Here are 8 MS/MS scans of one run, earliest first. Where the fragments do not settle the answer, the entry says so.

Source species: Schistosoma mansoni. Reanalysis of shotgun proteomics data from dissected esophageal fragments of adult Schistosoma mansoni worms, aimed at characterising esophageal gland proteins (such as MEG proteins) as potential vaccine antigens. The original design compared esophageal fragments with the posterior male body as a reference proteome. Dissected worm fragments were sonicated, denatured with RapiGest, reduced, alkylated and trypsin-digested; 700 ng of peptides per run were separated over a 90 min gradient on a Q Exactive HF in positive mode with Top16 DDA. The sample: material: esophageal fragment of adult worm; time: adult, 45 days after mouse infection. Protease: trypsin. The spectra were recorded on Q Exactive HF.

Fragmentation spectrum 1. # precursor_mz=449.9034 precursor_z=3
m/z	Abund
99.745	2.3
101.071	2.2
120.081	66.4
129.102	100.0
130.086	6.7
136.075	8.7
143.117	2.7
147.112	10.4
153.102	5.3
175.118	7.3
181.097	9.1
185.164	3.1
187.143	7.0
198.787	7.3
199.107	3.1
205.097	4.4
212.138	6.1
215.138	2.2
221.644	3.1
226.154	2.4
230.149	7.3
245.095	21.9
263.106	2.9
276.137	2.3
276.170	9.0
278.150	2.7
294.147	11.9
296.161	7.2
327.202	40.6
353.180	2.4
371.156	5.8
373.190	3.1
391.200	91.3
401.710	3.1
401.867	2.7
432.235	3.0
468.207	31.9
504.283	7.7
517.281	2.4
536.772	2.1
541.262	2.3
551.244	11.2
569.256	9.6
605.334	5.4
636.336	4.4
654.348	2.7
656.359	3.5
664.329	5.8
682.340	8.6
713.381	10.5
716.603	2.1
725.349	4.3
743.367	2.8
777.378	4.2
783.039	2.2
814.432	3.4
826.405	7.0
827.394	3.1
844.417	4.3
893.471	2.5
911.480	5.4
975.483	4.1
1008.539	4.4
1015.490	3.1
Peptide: FKPPTGDTLPM[+15.9949]K, 99%
Formula: C61H98N14O18S | Monoisotopic mass: 1346.6904 Da | Measured neutral mass: 1346.688 Da
Fragment assignments:
120.081 imm F
129.102 y1-H2O
130.086 y1-NH3
147.112 y1
230.149 y2-CH4SO
276.137 y2-H2O
276.170 b2
278.150 internal-PPT-H2O
294.147 y2
296.161 internal-PPT
327.202 y3-CH4SO
353.180 internal-PPTG
371.156 internal-PTGD
373.190 y3-H2O
391.200 y3
468.207 internal-PPTGD
504.283 y4
536.772 y10^2
569.256 internal-PPTGDT
605.334 y5
656.359 y6-CH4SO
713.381 y7-CH4SO
743.367 b7
777.378 y7
814.432 y8-CH4SO
826.405 b8-H2O
827.394 b8-NH3
844.417 b8
911.480 y9-CH4SO
975.483 y9
1008.539 y10-CH4SO

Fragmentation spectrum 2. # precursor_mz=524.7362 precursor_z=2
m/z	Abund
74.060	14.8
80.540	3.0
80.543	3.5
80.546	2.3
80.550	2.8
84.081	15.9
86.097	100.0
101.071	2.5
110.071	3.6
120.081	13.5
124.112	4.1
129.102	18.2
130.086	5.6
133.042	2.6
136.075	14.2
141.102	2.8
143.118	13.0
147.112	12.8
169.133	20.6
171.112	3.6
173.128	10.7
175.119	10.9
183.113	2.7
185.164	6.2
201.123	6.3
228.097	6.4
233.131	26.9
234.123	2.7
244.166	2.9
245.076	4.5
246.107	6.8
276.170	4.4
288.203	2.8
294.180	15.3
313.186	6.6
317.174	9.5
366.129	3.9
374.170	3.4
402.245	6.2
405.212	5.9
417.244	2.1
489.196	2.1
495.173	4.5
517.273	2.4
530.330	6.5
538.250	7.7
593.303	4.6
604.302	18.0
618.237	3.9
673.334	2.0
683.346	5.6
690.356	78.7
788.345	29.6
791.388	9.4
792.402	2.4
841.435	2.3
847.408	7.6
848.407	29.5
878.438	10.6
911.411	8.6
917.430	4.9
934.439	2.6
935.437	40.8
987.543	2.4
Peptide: M[+15.9949]ISYDEFK, 99%
Formula: C47H69N9O16S | Monoisotopic mass: 1047.4583 Da | Measured neutral mass: 1047.458 Da
Fragment assignments:
84.081 imm K-NH3
86.097 imm L/I
120.081 imm F
129.102 y1-H2O
130.086 y1-NH3
136.075 imm Y
147.112 y1
233.131 a2
276.170 y2-H2O
294.180 y2
366.129 internal-SYD
405.212 y3-H2O
495.173 internal-SYDE
538.250 y4
788.345 y6

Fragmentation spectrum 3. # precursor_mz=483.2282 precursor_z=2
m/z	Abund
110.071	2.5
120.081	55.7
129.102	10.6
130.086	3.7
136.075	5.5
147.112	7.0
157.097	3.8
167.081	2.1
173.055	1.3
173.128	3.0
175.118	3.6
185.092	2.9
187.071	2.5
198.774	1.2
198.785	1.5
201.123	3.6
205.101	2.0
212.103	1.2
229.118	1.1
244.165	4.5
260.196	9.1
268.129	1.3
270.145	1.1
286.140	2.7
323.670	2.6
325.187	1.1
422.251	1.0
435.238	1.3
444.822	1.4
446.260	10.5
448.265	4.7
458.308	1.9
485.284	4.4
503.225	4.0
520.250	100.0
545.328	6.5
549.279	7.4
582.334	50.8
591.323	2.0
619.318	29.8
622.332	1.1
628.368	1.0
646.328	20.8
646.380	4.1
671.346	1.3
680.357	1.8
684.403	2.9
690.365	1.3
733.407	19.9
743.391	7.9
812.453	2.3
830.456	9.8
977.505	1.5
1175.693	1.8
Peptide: DGFPNLM[+15.9949]R, 98%
Formula: C41H64N12O13S | Monoisotopic mass: 964.4437 Da | Measured neutral mass: 964.442 Da
Fragment assignments:
120.081 imm F
173.055 b2
175.118 y1
323.670 y5^2
325.187 internal-PNL
435.238 y3
485.284 y4-CH4SO
549.279 y4
582.334 y5-CH4SO
646.328 y5
Likely also present: RFTDVPSTVGELK/3 at m/z 483.60, with y1 147.112, y2 260.196, y4 446.260, b4 520.250, y5 545.328, b5 619.318, y7 733.407, y8 830.456

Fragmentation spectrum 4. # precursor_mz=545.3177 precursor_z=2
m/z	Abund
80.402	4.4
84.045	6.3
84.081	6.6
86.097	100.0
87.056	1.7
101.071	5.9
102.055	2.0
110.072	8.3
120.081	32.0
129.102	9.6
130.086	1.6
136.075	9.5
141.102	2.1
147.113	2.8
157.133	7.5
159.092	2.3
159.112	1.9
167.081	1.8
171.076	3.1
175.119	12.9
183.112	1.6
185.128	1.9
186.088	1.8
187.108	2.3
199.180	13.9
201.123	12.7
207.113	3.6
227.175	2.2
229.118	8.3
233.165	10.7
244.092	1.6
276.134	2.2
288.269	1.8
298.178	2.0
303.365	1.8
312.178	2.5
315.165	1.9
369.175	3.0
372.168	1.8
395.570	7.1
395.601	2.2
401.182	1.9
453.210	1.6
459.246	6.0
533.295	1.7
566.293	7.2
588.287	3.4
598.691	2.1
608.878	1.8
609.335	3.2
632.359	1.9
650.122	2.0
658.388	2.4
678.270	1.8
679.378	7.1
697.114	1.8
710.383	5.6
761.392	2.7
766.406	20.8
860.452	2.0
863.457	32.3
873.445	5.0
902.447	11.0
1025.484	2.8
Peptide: ILPSLYIDR, 99%
Formula: C51H84N12O14 | Monoisotopic mass: 1088.6230 Da | Measured neutral mass: 1088.621 Da
Fragment assignments:
86.097 imm L/I
136.075 imm Y
175.119 y1
183.112 internal-SL-H2O
199.180 a2
201.123 internal-SL
227.175 b2
229.118 internal-ID
298.178 internal-LPS
566.293 y4
679.378 y5
766.406 y6
863.457 y7

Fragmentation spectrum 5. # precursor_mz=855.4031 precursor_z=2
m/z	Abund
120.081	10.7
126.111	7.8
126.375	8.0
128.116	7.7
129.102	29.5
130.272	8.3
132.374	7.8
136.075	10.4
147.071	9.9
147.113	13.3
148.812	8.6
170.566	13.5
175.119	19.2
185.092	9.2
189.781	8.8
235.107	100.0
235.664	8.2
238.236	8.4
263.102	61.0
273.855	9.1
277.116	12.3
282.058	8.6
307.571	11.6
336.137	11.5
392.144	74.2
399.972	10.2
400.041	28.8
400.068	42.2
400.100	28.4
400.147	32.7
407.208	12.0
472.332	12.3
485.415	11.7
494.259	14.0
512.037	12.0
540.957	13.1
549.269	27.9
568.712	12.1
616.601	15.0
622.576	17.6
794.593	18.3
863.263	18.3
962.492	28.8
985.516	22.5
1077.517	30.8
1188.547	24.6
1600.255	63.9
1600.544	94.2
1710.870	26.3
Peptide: DFELQDGDKLSWEK, 90%
Formula: C76H112N18O27 | Monoisotopic mass: 1708.7944 Da | Measured neutral mass: 1708.792 Da
Fragment assignments:
120.081 imm F
129.102 y1-H2O
147.113 y1
235.107 a2
263.102 b2
392.144 b3
549.269 y4
962.492 y8
1077.517 y9
1188.547 y10-NH3

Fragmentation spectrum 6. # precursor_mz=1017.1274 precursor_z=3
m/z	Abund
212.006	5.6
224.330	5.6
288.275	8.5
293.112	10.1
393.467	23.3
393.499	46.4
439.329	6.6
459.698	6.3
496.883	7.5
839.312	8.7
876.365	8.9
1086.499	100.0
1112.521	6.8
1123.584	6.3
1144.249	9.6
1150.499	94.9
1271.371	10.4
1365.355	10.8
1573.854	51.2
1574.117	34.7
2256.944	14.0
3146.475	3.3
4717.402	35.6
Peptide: ISTALHNLSGEYEGTYYPLTGM[+15.9949]SEEDR, 60%
Measured neutral mass: 3048.360 Da
Fragment assignments:
839.312 y7
876.365 y8-CH4SO
1123.584 b11
1150.499 y10

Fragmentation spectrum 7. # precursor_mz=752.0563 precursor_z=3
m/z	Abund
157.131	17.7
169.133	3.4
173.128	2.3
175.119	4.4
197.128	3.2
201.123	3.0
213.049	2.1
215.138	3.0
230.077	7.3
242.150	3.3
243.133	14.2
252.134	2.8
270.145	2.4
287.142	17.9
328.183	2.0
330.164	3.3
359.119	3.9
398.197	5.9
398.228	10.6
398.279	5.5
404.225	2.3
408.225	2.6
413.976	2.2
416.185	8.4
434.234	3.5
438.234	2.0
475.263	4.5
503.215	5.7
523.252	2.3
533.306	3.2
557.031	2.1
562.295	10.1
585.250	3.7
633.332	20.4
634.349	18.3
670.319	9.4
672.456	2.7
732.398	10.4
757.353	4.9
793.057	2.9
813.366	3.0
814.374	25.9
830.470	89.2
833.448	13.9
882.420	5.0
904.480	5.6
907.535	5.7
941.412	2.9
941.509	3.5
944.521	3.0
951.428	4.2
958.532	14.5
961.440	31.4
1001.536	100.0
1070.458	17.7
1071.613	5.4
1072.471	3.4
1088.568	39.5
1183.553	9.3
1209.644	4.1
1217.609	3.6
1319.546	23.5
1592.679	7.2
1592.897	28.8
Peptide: [-17.0265]-QSEKEVEQEIIQPVTVTTGR, 99%
Formula: C96H160N26O36 | Monoisotopic mass: 2253.1489 Da | Measured neutral mass: 2253.147 Da
Fragment assignments:
175.119 y1
434.234 y4
533.306 y5
585.250 b5
634.349 y6
813.366 b7
830.470 y8
941.412 b8
941.509 y9-NH3
958.532 y9
1070.458 b9
1071.613 y10
1183.553 b10

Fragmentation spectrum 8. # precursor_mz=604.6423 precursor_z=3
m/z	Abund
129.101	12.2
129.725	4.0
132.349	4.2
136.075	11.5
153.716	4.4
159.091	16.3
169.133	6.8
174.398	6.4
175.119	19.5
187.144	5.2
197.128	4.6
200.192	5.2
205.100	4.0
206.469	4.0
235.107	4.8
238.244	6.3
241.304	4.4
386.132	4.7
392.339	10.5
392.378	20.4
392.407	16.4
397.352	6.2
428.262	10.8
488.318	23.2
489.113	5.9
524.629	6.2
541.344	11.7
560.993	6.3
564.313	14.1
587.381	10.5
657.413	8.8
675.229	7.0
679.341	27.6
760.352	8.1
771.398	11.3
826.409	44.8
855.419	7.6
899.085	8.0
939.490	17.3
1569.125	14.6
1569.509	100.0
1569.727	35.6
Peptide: VDKDGSGTIIFDEFLR, 90%
Formula: C81H126N20O27 | Monoisotopic mass: 1810.9101 Da | Measured neutral mass: 1810.905 Da
Fragment assignments:
175.119 y1
564.313 y4
679.341 y5
760.352 b8
826.409 y6
855.419 b9-H2O
939.490 y7